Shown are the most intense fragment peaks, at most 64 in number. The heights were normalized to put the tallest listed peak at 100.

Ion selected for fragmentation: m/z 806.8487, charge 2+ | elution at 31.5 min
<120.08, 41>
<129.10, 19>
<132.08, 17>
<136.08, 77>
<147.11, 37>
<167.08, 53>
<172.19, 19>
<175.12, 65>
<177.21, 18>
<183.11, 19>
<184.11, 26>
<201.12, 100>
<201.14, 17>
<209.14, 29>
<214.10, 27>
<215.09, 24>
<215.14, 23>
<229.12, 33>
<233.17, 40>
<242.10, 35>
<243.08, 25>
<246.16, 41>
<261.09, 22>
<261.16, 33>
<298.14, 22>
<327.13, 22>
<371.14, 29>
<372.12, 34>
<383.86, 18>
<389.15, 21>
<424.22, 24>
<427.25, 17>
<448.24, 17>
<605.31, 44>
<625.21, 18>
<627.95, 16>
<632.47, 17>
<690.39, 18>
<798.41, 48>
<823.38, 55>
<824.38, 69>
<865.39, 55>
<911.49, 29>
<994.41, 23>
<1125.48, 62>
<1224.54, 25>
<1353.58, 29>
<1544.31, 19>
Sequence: QMEVMEMEVMEAR
Certainty: secure
Mods: none
Intensity explained: 30%
Bonds covered: 7 of 12
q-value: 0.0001
Protein match: Unconventional myosin-XVIIIa (MYO18A, Q92614)
Species: Homo sapiens
Measured neutral mass: 1611.683 Da
Order not fixed by the main ion series: Q1-M2, M5-E6, M7-E8, V9-E11
Assigned peaks: y_1 175.12; b_2-H2O 242.10; b_2-NH3 243.08; y_2 246.16; b_3-H2O 371.14; b_3-NH3 372.12; b_3 389.15; y_5 605.31; y_7 865.39; y_9 1125.48; y_10 1224.54; y_11 1353.58

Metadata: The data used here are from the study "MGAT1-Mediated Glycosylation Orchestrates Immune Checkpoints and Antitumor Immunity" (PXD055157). Sample origin: Homo sapiens. Sample conditions: strain: MDA-MB-468; material: cell lysate; extract: anti-Flag immunopurification, on-bead digest. The digestion used trypsin. MS2 spectra: HCD, acquired on Q Exactive Plus.